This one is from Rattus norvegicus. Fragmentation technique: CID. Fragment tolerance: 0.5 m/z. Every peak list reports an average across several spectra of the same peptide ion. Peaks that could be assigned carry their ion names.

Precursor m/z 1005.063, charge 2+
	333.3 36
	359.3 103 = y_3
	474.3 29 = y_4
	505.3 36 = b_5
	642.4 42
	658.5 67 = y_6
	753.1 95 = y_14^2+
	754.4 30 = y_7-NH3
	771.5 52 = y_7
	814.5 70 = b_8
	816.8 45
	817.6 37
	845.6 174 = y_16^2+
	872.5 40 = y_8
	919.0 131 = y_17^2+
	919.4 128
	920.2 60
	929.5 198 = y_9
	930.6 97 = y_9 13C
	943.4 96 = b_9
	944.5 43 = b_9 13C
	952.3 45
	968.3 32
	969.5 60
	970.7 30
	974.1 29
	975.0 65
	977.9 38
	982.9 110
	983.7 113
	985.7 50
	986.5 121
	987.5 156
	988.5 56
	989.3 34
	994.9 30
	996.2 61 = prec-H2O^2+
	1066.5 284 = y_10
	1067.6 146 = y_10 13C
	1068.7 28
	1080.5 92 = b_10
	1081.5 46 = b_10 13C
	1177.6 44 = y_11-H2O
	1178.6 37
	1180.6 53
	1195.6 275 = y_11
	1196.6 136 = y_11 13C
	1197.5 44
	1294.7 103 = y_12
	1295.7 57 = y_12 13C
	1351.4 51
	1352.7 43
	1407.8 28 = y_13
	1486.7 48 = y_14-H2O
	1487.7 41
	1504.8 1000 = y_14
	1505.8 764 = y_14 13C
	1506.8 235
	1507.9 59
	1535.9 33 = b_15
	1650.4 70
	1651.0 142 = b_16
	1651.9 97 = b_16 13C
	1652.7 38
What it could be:
- TAFGKPLVEHGTILADIAR (very high)
Molecular formula: C91H149N25O26; Calculated mass: 2008.1106 Da; Intensity explained: 70%; Order not shown by the fragments: T1-A2, G4-K5, L14-A15, I17-R19